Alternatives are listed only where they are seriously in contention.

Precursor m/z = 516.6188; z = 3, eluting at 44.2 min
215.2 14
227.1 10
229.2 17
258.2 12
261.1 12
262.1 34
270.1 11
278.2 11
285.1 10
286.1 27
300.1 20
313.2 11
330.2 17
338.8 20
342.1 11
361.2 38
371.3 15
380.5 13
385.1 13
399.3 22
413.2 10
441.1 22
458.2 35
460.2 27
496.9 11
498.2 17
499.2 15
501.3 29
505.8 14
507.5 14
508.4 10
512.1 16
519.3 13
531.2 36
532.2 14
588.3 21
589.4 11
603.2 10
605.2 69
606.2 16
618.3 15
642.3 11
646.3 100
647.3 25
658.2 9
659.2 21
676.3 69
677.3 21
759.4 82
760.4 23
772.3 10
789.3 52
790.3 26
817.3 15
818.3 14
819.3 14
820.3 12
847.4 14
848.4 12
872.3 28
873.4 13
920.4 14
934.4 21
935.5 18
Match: KNTNFAIIDAVVDK (confidence 99%)
Modifications: none
Chemical formula: C69H114N18O22
Theoretical neutral mass: 1546.8355 Da
Error: -0.6 ppm
Bond coverage: 10 of 13
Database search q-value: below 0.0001
Protein's organism: Bacillus subtilis
Precursor neutral mass: 1546.835 Da
Order taken from the database: K1-T3, D13-K14
Peaks accounted for: 262.1 y2; 338.8 b6++; 361.2 y3; 441.1 b4-NH3; 458.2 b4; 460.2 y4; 531.2 y5; 532.2 y5 isotope; 603.2 y11++; 605.2 b5; 606.2 b5 isotope; 646.3 y6; 647.3 y6 isotope; 659.2 b6-NH3; 676.3 b6; 677.3 b6 isotope; 759.4 y7; 760.4 y7 isotope; 789.3 b7; 790.3 b7 isotope; 872.3 y8; 873.4 y8 isotope

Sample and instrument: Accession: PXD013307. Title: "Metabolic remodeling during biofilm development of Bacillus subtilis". Sampled organism(s): Bacillus subtilis subsp. subtilis NCIB 3610 = ATCC 6051 = DSM 10. Recorded for this sample: strain: NCIB 3610; material: pellicle biofilm cells; time: 28 h. Digested with trypsin. Ion dissociation was performed by HCD. Fragment tolerance: 0.5 m/z.